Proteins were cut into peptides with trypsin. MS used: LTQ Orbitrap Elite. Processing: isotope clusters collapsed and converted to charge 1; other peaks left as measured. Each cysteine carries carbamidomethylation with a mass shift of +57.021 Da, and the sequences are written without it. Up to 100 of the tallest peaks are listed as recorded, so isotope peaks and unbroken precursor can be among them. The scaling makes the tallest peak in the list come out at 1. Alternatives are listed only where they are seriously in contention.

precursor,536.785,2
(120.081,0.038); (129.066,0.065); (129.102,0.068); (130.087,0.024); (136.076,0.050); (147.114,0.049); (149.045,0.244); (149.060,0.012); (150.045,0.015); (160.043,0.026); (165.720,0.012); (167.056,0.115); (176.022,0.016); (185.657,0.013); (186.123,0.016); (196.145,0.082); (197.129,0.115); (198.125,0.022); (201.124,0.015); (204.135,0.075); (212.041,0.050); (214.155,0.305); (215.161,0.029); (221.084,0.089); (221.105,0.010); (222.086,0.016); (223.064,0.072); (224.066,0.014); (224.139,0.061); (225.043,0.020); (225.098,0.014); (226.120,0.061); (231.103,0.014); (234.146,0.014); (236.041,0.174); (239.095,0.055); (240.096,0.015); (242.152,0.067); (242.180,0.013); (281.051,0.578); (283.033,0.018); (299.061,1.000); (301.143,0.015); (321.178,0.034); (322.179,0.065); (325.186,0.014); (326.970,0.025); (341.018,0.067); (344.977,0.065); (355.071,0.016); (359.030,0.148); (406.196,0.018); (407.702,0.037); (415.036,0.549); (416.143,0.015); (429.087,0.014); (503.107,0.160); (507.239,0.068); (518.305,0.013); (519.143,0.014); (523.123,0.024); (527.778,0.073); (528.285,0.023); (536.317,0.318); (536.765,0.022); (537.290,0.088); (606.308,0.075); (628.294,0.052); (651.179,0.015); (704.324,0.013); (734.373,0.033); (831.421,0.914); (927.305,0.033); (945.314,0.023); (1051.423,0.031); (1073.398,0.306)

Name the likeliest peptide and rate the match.
QIPQVTSDGK, probability 0.99

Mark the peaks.
129.102 -> y1-H2O; 130.087 -> y1-NH3; 147.114 -> y1; 186.123 -> y2-H2O; 204.135 -> y2; 214.155 -> a2; 215.161 -> a2 iso1; 224.139 -> b2-H2O; 242.152 -> b2; 322.179 -> b3-NH3; 325.186 -> internal PQV; 406.196 -> y4; 407.702 -> y8-NH3^2+; 507.239 -> y5; 527.778 -> parent-H2O^2+; 606.308 -> y6; 628.294 -> internal PQVTSD; 734.373 -> y7; 831.421 -> y8

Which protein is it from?
ATP-dependent RNA helicase DDX1 (DDX1, Q92499), residues 390 to 399.

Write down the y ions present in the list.
y1, y2, y4, y5, y6, y7 and y8.